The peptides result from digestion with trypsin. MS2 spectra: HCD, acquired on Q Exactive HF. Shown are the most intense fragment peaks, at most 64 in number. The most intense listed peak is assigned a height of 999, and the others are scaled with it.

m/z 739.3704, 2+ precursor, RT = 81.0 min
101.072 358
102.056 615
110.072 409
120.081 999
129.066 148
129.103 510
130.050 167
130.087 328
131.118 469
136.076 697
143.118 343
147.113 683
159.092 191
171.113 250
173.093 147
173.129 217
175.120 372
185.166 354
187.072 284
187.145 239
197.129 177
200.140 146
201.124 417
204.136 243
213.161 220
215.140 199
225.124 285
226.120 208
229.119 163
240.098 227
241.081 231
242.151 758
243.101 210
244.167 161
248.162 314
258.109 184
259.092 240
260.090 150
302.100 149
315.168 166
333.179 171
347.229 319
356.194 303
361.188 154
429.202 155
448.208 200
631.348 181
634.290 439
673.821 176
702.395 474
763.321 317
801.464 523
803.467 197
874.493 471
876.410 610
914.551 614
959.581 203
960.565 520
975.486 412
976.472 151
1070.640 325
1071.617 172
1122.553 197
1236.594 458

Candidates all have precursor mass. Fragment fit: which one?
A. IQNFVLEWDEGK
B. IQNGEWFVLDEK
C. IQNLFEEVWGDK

A (IQNFVLEWDEGK).

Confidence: 99%
Fragment matches:
- imm F, 120.081
- b2, 242.151
- y1, 147.113
- imm E, 102.056
- y7, 876.410
- y1-H2O, 129.103
- y10, 1236.594
- y5, 634.290
- y8, 975.486
- imm Q, 101.072
- y1-NH3, 130.087
- y6, 763.321
- b3, 356.194
- b2-NH3, 225.124
- y2, 204.136
- y4, 448.208
- y9, 1122.553
- imm W, 159.092
- y11-H2O 2+, 673.821
- y3, 333.179
- y3-H2O, 315.168
- internal NFV, 361.188
- internal DEG, 302.100